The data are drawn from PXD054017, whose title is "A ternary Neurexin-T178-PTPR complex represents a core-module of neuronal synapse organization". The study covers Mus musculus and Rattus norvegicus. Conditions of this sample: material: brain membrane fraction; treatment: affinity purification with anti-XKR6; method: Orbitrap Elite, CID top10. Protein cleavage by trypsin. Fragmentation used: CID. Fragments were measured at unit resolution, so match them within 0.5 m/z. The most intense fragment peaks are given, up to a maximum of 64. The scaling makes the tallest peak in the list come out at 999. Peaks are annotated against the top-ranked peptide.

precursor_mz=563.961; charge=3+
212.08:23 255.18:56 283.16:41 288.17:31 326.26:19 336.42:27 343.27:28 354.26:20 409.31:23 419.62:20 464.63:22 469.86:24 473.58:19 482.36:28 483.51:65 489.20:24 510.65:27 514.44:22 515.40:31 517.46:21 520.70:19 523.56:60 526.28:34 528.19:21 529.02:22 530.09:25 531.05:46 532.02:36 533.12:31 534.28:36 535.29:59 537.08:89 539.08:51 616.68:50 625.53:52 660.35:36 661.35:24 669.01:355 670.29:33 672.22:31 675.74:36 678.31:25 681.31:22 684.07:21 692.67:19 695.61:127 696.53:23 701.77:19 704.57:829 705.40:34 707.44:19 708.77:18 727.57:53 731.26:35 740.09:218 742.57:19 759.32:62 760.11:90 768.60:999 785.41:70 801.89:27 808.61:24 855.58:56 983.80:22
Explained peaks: y(2) +IR (288.17), y(6) (727.57), y(7) +Q (855.58), y(10)^2 +EHQ (625.53), y(11)^2 +S (669.01), y(12)^2 +A (704.57), y(13)^2 +A (740.09), y(14)^2 +G (768.60), b(3) +GPG (212.08), b(4) +A (283.16), b(5) +A (354.26), b(8) +SEH (707.44), b(10)^2 +QQ (482.36), y(12)-H2O^2 (695.61)
Peptide matches:
1. GPGAASEHQQE[Dehydrated]ISKIR	0.65
2. GPGAASEHQQEIS[Dehydrated]KIR	0.10
3. GPGAASE[Dehydrated]HQQEISKIR	0.10
From protein: Serine/threonine-protein kinase MRCK beta (Cdc42bpb, Q7TT50)
Position in protein: 672-687
Precursor neutral mass: 1688.861 Da